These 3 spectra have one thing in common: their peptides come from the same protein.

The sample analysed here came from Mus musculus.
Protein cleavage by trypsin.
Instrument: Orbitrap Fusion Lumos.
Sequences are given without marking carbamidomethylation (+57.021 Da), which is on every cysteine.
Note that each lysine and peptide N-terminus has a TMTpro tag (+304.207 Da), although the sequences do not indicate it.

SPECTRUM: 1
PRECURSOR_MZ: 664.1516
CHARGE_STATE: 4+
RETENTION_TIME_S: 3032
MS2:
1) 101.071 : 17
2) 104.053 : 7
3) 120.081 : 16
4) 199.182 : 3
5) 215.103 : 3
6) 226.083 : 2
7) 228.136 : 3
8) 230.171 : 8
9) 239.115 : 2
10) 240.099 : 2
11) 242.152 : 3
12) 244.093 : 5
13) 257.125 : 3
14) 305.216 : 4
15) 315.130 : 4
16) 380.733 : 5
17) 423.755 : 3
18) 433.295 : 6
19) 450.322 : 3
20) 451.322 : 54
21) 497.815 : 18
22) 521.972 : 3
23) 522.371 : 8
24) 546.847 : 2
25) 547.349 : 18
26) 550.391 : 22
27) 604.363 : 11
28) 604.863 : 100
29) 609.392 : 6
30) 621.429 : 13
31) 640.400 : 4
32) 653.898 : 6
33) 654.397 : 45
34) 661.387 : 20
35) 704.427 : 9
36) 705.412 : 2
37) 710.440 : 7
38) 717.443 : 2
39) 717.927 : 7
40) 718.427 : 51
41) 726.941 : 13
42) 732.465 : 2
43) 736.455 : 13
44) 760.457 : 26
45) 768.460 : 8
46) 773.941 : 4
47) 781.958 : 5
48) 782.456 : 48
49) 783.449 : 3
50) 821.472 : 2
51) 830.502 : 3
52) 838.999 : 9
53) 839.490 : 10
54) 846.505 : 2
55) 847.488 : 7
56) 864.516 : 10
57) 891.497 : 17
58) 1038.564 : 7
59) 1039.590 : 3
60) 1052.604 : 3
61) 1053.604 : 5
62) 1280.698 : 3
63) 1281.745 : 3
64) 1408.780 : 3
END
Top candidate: KQEVDVQQLIQDAVK
Confidence in the match: very high
What each peak is: immonium Q 101.071 | int VD 215.103 | int VQ 228.136 | int QL 242.152 | int QD 244.093 | int QQ 257.125 | whole tag 305.216 | int QDA 315.130 | y(5)-H2O 2+ 423.755 | b(2) 2+ 433.295 | y(1) 451.322 | b(3) 2+ 497.815 | b(4) 2+ 547.349 | y(2) 550.391 | b(5) 2+ 604.863 | y(3) 621.429 | b(6) 2+ 654.397 | b(7) 2+ 718.427 | y(4) 736.455 | b(8)-NH3 2+ 773.941 | b(8) 2+ 782.456 | b(9) 2+ 838.999 | y(5)-H2O 846.505 | y(5)-NH3 847.488 | y(5) 864.516 | b(13) 2+ 1052.604
Likely interfering peptide: ELNVMFIETSAK, 3+, precursor 664.05. Ions: y(3) 609.392 | b(3) 661.387 | y(4) 710.440 | b(4) 760.457 | b(5) 891.497 | b(6) 1038.564 | b(8) 1280.698

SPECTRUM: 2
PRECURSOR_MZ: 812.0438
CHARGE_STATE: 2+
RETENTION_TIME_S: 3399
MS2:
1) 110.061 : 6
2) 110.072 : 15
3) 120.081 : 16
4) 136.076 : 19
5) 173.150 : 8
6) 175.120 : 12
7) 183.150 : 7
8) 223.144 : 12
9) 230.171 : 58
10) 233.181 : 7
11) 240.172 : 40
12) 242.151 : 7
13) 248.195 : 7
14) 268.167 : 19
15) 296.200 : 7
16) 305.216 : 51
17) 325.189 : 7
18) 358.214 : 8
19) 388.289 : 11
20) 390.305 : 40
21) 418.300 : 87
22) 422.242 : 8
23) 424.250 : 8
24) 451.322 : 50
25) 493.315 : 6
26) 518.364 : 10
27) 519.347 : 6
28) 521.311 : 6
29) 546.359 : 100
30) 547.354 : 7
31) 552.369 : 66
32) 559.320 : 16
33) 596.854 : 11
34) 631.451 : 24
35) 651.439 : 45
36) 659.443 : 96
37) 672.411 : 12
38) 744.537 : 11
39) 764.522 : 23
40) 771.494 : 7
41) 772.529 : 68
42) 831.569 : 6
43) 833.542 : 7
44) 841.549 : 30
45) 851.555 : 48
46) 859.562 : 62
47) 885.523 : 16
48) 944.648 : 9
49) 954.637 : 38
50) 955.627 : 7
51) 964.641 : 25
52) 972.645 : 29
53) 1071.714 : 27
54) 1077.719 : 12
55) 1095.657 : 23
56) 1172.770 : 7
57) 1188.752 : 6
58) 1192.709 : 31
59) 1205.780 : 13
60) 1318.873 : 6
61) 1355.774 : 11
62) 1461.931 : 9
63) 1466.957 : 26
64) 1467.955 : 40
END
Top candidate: LQLLSLVTK
Confidence in the match: very high
What each peak is: int QL 242.151 | whole tag 305.216 | a(1) 390.305 | b(1) 418.300 | y(1) 451.322 | a(2) 518.364 | b(2) 546.359 | y(2) 552.369 | a(3) 631.451 | y(3) 651.439 | b(3) 659.443 | a(4) 744.537 | y(4) 764.522 | b(4) 772.529 | a(5) 831.569 | y(5)-H2O 833.542 | b(5)-H2O 841.549 | y(5) 851.555 | b(5) 859.562 | a(6) 944.648 | b(6)-H2O 954.637 | b(6)-NH3 955.627 | y(6) 964.641 | b(6) 972.645 | b(7) 1071.714 | y(7) 1077.719 | b(8) 1172.770 | y(8)-NH3 1188.752 | y(8) 1205.780

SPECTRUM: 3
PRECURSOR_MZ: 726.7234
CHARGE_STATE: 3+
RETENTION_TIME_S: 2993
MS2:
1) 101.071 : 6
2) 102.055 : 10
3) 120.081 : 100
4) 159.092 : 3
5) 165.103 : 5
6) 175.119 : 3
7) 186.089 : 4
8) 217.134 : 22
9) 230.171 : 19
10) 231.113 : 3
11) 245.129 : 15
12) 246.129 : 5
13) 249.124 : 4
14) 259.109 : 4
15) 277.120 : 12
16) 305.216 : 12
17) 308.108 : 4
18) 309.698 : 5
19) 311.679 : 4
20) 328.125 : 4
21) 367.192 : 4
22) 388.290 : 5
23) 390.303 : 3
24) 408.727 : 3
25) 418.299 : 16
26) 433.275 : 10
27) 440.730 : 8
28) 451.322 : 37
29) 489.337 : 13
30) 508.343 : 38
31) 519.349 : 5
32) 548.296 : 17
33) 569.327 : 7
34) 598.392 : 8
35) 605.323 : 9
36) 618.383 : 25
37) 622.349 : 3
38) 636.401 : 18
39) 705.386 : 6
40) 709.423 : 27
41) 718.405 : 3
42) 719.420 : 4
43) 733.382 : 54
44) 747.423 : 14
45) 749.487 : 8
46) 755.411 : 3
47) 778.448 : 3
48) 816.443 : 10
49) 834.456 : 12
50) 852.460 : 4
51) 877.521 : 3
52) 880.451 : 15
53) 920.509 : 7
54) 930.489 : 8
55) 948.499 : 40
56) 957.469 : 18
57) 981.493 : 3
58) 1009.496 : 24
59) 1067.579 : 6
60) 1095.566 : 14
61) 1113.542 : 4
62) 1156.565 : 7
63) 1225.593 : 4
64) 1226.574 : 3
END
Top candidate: QDGQFEFCLLQGK
Confidence in the match: very high
What each peak is: immonium Q 101.071 | immonium E 102.055 | immonium F 120.081 | int GQ 186.089 | int FE-CO 249.124 | int FE-H2O 259.109 | int FE 277.120 | whole tag 305.216 | int FC 308.108 | b(1) 433.275 | y(1) 451.322 | y(2) 508.343 | b(3) 605.323 | y(3) 636.401 | a(4) 705.386 | b(4) 733.382 | y(4) 749.487 | a(5) 852.460 | b(5) 880.451 | a(6) 981.493 | b(6) 1009.496 | b(7) 1156.565

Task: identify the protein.
Gasdermin-E (Gsdme, Q9Z2D3).

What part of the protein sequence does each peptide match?
LQLLSLVTK (31-39), KQEVDVQQLIQDAVK (120-134), QDGQFEFCLLQGK (228-240).

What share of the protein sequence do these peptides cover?
7%, that is 37 of 512 residues.